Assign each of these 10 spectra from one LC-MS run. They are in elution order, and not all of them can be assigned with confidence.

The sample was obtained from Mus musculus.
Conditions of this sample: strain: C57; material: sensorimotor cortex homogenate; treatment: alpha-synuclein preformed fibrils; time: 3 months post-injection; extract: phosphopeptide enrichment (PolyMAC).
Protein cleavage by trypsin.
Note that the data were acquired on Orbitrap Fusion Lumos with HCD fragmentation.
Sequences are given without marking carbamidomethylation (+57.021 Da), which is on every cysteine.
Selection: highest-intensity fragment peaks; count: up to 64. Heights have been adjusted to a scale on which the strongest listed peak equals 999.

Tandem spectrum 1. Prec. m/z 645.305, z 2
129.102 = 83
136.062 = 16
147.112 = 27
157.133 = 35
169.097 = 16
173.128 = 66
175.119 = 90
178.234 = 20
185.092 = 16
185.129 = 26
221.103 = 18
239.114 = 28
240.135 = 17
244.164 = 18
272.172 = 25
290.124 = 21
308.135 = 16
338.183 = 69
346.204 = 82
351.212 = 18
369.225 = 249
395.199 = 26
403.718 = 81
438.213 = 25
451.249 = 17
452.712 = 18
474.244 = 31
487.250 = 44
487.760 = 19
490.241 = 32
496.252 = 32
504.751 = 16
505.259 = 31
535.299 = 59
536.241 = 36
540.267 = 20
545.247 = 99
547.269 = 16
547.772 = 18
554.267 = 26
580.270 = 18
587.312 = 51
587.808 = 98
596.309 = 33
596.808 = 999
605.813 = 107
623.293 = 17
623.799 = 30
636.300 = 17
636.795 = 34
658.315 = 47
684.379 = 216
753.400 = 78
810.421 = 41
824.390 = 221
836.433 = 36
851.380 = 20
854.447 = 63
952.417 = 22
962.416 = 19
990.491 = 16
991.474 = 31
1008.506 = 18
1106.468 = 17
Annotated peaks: 175.119 y(1), 684.379 y(8), 851.380 y(9), 952.417 y(10), 545.247 y(11)++, 338.183 b(3), 753.400 y(9)-H3PO4, 854.447 y(10)-H3PO4, 496.252 y(11)-H3PO4++, 536.241 y(11)-H2O++, 173.128 a(2), 596.309 p-H3PO4++, 636.300 p-H2O++, 636.795 p-NH3++
Putative IDs: {"TVHTS(ph)PGGGLGAR": "90%"}

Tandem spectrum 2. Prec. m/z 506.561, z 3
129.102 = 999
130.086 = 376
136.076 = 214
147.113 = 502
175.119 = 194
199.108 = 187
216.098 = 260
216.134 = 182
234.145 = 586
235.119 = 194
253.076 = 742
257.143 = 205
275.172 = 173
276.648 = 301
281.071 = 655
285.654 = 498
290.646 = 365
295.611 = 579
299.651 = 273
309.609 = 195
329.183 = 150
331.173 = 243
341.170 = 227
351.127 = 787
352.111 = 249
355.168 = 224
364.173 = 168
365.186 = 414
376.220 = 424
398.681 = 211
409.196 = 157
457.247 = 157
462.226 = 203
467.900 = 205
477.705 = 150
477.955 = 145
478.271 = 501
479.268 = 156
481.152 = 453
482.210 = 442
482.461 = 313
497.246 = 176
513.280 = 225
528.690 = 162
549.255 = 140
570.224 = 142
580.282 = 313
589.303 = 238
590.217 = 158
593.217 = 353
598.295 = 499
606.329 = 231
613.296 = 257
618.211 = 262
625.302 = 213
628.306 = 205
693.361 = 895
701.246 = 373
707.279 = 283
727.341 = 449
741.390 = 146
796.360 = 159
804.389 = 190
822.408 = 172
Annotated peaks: 147.113 y(1), 234.145 y(2), 365.186 y(3), 478.271 y(4), 606.329 y(5), 693.361 y(6), 822.408 y(7), 462.226 y(8)++, 331.173 b(3), 129.102 y(1)-H2O, 130.086 y(1)-NH3, 216.134 y(2)-H2O, 589.303 y(5)-NH3, 804.389 y(7)-H2O, 497.246 b(5)-H3PO4, 598.295 b(6)-H3PO4, 299.651 b(6)-H3PO4++, 727.341 b(7)-H3PO4, 364.173 b(7)-H3PO4++, 329.183 int SQL
Putative IDs: {"SRSPS(ph)TESQLMSK": "70%", "SRS(ph)PSTESQLMSK": "10%", "SRSPST(ph)ESQLMSK": "10%", "S(ph)RSPSTESQLMSK": "5%"}
These differ only in where the modification sits.

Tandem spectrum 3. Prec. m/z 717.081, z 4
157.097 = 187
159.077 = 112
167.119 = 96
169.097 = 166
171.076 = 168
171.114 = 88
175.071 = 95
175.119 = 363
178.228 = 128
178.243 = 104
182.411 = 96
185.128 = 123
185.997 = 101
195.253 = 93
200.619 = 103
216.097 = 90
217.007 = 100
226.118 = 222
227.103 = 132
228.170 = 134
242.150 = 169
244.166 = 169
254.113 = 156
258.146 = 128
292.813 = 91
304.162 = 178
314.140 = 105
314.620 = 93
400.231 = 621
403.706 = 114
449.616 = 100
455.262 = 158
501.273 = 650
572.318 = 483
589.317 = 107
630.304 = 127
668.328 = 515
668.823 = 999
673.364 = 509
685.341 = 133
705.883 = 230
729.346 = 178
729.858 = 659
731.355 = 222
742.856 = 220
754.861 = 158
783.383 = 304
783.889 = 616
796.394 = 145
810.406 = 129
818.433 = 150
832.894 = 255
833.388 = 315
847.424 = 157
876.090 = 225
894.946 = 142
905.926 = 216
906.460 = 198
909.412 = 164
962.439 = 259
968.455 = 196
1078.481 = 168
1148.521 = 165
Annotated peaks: 175.119 y(1), 400.231 y(3), 200.619 y(3)++, 501.273 y(4), 572.318 y(5), 673.364 y(6), 833.388 y(7), 962.439 y(8), 1148.521 y(10), 228.170 b(2), 729.858 b(14)++, 455.262 b(5)-H3PO4, 729.346 b(7)-H2O, 810.406 b(16)-H3PO4++
Putative IDs: {"VKSGT(ph)PPRPGSVTNMQADECTATPQR": "55%", "VKS(ph)GTPPRPGSVTNMQADECTATPQR": "25%", "VKSGTPPRPGS(ph)VTNMQADECTATPQR": "10%"}
These differ only in where the modification sits.

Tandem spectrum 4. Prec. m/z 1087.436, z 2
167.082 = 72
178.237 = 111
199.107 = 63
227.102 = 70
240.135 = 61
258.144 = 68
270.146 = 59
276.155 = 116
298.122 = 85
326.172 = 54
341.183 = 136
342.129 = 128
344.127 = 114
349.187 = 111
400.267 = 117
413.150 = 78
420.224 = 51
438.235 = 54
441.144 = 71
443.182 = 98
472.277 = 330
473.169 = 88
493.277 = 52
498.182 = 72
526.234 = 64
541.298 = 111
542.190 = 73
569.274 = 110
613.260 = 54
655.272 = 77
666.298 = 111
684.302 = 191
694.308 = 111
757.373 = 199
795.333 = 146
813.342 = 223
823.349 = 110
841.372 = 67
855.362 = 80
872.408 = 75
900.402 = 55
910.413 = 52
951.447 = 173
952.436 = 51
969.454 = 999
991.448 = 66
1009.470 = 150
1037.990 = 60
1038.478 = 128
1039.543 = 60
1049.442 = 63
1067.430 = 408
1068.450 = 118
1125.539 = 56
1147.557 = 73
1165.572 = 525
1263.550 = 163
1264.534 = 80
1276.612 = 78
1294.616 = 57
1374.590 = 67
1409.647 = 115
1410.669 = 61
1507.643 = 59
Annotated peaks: 276.155 y(2), 472.277 y(4), 855.362 y(7), 1067.430 y(9), 1263.550 y(11), 258.144 y(2)-H2O, 541.298 y(5)-H3PO4, 757.373 y(7)-H3PO4, 872.408 y(8)-H3PO4, 969.454 y(9)-H3PO4, 1165.572 y(11)-H3PO4, 1294.616 y(12)-H3PO4, 1374.590 y(12)-H2O, 1409.647 y(13)-H3PO4, 341.183 b(4)-H3PO4, 438.235 b(5)-H3PO4, 569.274 b(6)-H3PO4, 684.302 b(7)-H3PO4, 813.342 b(8)-H3PO4, 1009.470 b(10)-H3PO4, 199.107 int EP-CO, 227.102 int EP, 326.172 int EPV, 342.129 int DEP, 344.127 int PMD, 473.169 int PMDE
Putative IDs: {"ASLS(ph)PMDEPVPDSES(ph)PVEK": "90%", "AS(ph)LSPMDEPVPDSES(ph)PVEK": "5%"}
These differ only in where the modification sits.

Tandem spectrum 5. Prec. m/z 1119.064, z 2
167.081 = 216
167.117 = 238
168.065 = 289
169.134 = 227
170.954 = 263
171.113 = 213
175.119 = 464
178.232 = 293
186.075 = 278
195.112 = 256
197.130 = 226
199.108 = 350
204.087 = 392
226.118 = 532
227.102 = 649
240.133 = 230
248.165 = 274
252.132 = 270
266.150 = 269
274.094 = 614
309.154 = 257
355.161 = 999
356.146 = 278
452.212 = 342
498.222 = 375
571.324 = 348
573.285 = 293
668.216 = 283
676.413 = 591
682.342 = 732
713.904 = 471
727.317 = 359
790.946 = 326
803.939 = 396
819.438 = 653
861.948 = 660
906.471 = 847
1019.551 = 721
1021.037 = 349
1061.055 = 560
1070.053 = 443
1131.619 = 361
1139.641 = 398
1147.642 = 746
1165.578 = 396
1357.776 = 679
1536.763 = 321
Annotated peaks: 175.119 y(1), 819.438 y(7), 906.471 y(8), 1019.551 y(9), 1147.642 y(10), 1357.776 y(12), 861.948 y(15)++, 713.904 y(13)-H3PO4++, 498.222 b(5)-NH3
Putative IDs: {"LQTGDPTS(ph)PIKLSPTSPVYR": "85%"}

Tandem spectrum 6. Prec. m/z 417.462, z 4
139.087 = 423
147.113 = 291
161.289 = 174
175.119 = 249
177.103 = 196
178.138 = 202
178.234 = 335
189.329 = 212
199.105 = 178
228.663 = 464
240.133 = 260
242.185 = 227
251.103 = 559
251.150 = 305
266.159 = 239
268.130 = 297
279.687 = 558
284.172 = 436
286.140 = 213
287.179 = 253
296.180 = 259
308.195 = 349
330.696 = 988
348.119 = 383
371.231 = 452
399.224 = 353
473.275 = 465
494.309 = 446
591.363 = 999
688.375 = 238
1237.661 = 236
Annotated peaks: 147.113 y(1), 284.172 y(2), 494.309 y(4), 591.363 y(5), 296.180 y(5)++, 242.185 b(2), 371.231 b(3), 266.159 y(2)-H2O, 330.696 y(6)-H3PO4++, 308.195 int PPL
Putative IDs: {"LKELFDYS(ph)PPLHK": "98%"}

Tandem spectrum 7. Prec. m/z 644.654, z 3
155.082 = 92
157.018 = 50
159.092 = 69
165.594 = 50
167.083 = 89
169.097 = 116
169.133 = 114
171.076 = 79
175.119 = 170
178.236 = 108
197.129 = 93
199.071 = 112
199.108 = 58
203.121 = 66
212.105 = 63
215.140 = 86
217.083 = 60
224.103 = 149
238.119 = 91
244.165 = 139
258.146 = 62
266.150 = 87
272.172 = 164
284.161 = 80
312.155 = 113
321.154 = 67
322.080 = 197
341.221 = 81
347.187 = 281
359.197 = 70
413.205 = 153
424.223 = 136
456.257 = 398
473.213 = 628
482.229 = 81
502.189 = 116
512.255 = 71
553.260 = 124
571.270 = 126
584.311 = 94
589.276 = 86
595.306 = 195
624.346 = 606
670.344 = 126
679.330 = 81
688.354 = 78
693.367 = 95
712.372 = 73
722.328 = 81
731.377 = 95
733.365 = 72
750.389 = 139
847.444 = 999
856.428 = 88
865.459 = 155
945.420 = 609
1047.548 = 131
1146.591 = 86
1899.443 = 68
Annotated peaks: 175.119 y(1), 272.172 y(2), 456.257 y(4), 624.346 y(6), 945.420 y(9), 473.213 y(9)++, 217.083 b(2), 589.276 b(6), 688.354 b(7), 693.367 y(7)-H3PO4, 347.187 y(7)-H3PO4++, 750.389 y(8)-H3PO4, 847.444 y(9)-H3PO4, 424.223 y(9)-H3PO4++, 1047.548 y(11)-H3PO4, 199.071 b(2)-H2O, 312.155 b(3)-H2O, 413.205 b(4)-H2O, 571.270 b(6)-H2O, 670.344 b(7)-H2O, 155.082 int PG, 169.097 int PA, 197.129 int IT-H2O, 215.140 int IT, 258.146 int SAV, 266.150 int PAP, 322.080 int PGS(ph)
Putative IDs: {"ESITSAVVSLPGS(ph)PAPSPR": "99%"}

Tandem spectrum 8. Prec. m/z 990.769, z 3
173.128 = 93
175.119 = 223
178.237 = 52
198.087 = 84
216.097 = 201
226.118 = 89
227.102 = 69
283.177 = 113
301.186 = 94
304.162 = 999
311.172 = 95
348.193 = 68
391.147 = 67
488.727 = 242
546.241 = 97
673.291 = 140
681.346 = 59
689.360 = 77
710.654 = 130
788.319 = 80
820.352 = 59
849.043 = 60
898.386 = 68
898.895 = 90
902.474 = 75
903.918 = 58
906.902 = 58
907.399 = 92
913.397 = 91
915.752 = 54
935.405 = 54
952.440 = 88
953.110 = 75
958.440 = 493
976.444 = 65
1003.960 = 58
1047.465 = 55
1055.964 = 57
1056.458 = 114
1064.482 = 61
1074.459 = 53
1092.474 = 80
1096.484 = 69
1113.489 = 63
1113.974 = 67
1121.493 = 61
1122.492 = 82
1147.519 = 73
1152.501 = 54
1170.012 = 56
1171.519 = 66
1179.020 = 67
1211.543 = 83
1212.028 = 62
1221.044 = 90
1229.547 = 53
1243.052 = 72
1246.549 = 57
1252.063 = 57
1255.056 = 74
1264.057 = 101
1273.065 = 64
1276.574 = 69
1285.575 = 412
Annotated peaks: 175.119 y(1), 304.162 y(2), 976.444 y(8), 488.727 y(8)++, 546.241 y(9)++, 216.097 b(3), 958.440 y(8)-H2O, 1074.459 y(9)-NH3, 906.902 y(15)-H3PO4++, 1064.482 y(18)-H3PO4++, 198.087 b(3)-H2O, 311.172 b(4)-H2O, 1152.501 b(21)-H2O++, 907.399 y(15)-H3PO4++ M+1
Putative IDs: {"AGSISTLDSLDFARYS(ph)DDGNRETDER": "75%", "AGSISTLDS(ph)LDFARYSDDGNRETDER": "5%"}
These differ only in where the modification sits.

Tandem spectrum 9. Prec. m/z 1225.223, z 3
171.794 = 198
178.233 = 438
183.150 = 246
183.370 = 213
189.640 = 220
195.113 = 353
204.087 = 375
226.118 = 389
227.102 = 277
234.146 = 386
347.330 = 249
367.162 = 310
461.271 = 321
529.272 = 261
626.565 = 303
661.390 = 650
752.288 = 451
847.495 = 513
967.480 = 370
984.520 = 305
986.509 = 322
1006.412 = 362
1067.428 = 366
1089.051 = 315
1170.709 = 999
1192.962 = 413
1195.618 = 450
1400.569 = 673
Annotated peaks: 234.146 y(2), 461.271 y(5), 661.390 y(7), 847.495 y(9), 1170.709 y(12), 1067.428 b(10), 1400.569 b(13), 752.288 b(7)-H2O, 227.102 int EP, 367.162 int PGPD
Putative IDs: {"EAHESSEPEAFGEPASEGES(ph)PGPDPLLSVSLGGLSK": "50%", "EAHESSEPEAFGEPAS(ph)EGESPGPDPLLSVSLGGLSK": "10%"}
These differ only in where the modification sits.

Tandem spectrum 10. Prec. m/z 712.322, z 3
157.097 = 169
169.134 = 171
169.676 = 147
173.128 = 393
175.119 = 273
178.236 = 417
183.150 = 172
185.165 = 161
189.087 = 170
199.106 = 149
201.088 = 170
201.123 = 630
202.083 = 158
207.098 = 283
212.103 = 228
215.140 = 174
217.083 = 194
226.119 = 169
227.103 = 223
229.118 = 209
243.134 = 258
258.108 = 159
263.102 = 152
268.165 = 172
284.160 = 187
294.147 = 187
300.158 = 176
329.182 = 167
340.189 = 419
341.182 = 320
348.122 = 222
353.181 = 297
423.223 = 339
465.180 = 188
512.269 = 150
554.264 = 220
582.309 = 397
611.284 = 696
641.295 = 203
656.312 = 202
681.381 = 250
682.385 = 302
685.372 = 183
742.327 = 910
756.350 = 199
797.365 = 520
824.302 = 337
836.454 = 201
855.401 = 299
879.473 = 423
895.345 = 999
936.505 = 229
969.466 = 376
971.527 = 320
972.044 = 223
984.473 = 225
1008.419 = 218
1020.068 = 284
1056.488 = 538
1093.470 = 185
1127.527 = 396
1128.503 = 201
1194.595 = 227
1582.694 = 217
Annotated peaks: 423.223 y(3), 554.264 y(4), 611.284 y(5), 742.327 y(6), 855.401 y(7), 969.466 y(8), 1056.488 y(9), 1127.527 y(10), 284.160 b(3), 824.302 b(7), 895.345 b(8), 1008.419 b(9), 797.365 b(8)-H3PO4, 169.134 a(2), 465.180 int GMFE
Putative IDs: {"VPSTET(ph)EALASNLMGMFEK": "40%", "VPST(ph)ETEALASNLMGMFEK": "40%", "VPS(ph)TETEALASNLMGMFEK": "15%"}
These differ only in where the modification sits.